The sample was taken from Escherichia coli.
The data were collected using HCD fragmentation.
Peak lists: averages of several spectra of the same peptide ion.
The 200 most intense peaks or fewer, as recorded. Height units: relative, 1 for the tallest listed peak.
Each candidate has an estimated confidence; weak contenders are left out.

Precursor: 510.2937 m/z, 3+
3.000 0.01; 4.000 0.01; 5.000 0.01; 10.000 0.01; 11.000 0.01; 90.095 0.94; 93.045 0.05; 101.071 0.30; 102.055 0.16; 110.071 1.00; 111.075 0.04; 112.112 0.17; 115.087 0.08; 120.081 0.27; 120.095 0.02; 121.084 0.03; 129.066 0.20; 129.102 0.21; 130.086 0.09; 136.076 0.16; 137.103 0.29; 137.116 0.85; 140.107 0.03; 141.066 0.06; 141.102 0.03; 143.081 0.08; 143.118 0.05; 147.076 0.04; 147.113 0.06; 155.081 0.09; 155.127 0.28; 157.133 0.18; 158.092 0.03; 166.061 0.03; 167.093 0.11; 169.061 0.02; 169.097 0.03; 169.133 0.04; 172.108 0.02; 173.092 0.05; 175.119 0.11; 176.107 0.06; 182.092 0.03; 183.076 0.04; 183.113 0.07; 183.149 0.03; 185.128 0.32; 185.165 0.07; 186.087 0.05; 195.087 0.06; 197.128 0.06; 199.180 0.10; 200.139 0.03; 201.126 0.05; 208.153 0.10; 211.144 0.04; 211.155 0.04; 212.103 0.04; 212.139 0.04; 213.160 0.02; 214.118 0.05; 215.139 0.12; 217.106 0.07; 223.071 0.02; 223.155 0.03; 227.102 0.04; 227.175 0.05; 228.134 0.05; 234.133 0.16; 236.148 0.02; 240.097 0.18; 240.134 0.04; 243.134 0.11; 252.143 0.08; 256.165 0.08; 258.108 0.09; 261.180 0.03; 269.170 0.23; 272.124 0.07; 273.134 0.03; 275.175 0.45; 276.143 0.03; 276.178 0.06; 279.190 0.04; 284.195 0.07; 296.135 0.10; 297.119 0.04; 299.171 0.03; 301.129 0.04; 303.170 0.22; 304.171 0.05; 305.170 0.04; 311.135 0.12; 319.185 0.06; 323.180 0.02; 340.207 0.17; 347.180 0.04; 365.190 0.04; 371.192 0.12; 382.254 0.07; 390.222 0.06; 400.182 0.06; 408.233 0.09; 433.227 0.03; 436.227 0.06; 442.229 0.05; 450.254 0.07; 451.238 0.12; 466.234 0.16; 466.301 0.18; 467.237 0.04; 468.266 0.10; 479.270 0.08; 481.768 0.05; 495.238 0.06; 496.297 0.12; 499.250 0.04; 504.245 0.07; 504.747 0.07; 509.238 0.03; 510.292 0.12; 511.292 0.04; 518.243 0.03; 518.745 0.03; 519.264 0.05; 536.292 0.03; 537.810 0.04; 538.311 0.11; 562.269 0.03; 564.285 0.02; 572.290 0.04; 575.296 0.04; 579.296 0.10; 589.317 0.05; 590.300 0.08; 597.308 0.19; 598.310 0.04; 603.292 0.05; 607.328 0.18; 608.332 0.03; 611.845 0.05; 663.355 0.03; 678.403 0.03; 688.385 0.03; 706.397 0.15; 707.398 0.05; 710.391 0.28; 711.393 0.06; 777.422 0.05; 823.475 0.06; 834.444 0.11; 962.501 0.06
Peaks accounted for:
y1 155.127
y2 269.170
y3 340.207
y4 468.266
y5 597.308
y6 710.391
y7 823.475
b2 208.153
b3 279.190
b4 408.233
b5 479.270
b6 607.328
b7 706.397
y1-H2O 137.116
y2-NH3 252.143
y3-NH3 323.180
y4-H2O 450.254
y4-NH3 451.238
y5-H2O 579.296
b3-H2O 261.180
b4-H2O 390.222
b6-H2O 589.317
b6-NH3 590.300
b7-H2O 688.385
a7 678.403
precursor(3+) 510.292
immonium Q 101.071
immonium E 102.055
y5 M+1 598.310
b6 M+1 608.332
b7 M+1 707.398
y6 M+1 711.393
Match: AK[Label:13C(6)15N(2)]AEAQVIIEQANK[Label:13C(6)15N(2)]
Confidence: very high, 99%
Elemental formula: C53[13C]12H113N15[15N]4O22
Theoretical neutral mass: 1527.8592 Da
Explained intensity: 29%
Bond coverage: 12 of 13
Protein match: ATP synthase subunit b (atpF, P0ABA0)
Species: Escherichia coli
Residues the ladder does not order: A1-K2